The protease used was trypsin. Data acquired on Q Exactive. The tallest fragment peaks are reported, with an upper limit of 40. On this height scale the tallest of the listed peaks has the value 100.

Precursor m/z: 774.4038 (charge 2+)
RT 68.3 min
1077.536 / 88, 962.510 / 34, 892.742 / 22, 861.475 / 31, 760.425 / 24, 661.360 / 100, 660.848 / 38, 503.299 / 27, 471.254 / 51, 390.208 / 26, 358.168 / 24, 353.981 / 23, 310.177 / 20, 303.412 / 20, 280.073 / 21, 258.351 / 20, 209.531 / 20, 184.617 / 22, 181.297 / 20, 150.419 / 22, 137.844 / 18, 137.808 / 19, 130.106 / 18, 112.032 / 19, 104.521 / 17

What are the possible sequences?
DIK[+114.0429]DTTVGTLSQR
ID confidence: 99%

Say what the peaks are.
358.168: K[+114.0429]D internal, 390.208: y3, 471.254: b3, 503.299: y4, 661.360: y6, 760.425: y7, 861.475: y8, 962.510: y9, 1077.536: y10

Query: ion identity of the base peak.
The peak at m/z 661.360 comes from y6, that is, the last 6 residues (GTLSQR), charge 1+.

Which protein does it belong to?
26S proteasome non-ATPase regulatory subunit 7 (PSMD7, P51665), residues 178 to 190.

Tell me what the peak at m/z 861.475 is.
m/z 861.475 is due to y8, that is, the last 8 residues (TVGTLSQR), charge 1+.

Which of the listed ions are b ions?
b3.